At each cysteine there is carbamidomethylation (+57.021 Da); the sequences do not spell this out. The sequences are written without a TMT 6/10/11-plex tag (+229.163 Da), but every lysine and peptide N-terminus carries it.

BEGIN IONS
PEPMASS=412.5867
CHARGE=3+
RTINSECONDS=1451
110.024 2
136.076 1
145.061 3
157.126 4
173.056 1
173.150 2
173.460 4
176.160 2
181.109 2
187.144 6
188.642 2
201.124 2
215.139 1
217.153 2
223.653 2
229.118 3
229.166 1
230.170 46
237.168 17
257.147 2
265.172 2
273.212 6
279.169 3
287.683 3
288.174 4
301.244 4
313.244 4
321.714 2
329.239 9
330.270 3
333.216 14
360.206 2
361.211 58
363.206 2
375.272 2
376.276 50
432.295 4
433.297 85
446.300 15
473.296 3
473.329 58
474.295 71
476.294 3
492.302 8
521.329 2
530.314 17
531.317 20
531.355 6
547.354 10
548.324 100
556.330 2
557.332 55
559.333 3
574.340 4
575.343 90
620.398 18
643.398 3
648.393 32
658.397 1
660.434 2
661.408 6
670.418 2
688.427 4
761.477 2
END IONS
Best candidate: MITIDGK, 0.99
Formula: C49[13C]8H100N10[15N]2O15S | Calculated monoisotopic mass: 1234.7361 Da | Error: +1.8 ppm | Organism: Homo sapiens | Neutral mass: 1234.738 Da | Order not shown by the fragments: none
Peak annotations: {"internal DG-CO": 145.061, "internal DG": 173.056, "internal IT-CO": 187.144, "y1^2": 188.642, "internal ID-CO": 201.124, "internal IT": 215.139, "y2^2": 217.153, "internal ID": 229.118, "intact tag": 230.170, "a1": 333.216, "b1": 361.211, "y1": 376.276, "y2": 433.297, "a2": 446.300, "b2": 474.295, "y3-H2O": 530.314, "y3": 548.324, "b3-H2O": 557.332, "b3": 575.343, "y4-H2O": 643.398, "a4": 660.434, "y4": 661.408, "b4-H2O": 670.418, "b4": 688.427}

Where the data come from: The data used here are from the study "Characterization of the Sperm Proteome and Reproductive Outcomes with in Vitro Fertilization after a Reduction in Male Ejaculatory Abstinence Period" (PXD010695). Taxonomy: Homo sapiens. Protease used: trypsin. Fragment spectra were generated by HCD and measured on Orbitrap Fusion.